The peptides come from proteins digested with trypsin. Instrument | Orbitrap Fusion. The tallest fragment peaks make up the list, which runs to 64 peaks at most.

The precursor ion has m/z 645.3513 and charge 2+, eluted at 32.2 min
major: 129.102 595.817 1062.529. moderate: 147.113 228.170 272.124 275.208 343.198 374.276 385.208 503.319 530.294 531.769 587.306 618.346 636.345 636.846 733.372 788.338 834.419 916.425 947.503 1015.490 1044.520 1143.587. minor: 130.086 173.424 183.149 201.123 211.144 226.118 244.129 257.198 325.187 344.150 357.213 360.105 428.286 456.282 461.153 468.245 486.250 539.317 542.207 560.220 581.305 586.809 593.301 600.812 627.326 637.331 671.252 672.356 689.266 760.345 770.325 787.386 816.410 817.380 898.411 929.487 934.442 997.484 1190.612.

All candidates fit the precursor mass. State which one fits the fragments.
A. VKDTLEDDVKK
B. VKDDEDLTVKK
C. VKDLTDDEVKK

Option C.

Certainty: confident
Identified fragments: 129.10 -> y1-H2O; 1062.53 -> y9; 595.82 -> y10++; 834.42 -> y7; 228.17 -> b2; 947.50 -> y8; 636.85 -> precursor-H2O++ M+1; 636.35 -> precursor-H2O++; 343.20 -> b3; 147.11 -> y1; 733.37 -> y6; 618.35 -> y5; 1015.49 -> b9; 275.21 -> y2; 916.43 -> b8; 503.32 -> y4; 374.28 -> y3; 1044.52 -> y9-H2O; 587.31 -> y10-NH3++; 531.77 -> y9++; 1143.59 -> b10; 130.09 -> y1-NH3; 672.36 -> b6; 787.39 -> b7; 456.28 -> b4; 586.81 -> y10-H2O++; 357.21 -> internal-KDL; 257.20 -> y2-H2O; 997.48 -> b9-H2O; 211.14 -> b2-NH3; 428.29 -> a4; 325.19 -> b3-H2O; 360.11 -> internal-DDE; 898.41 -> b8-H2O; 244.13 -> internal-KD; 816.41 -> y7-H2O; 461.15 -> internal-TDDE; 929.49 -> y8-H2O; 539.32 -> b5-H2O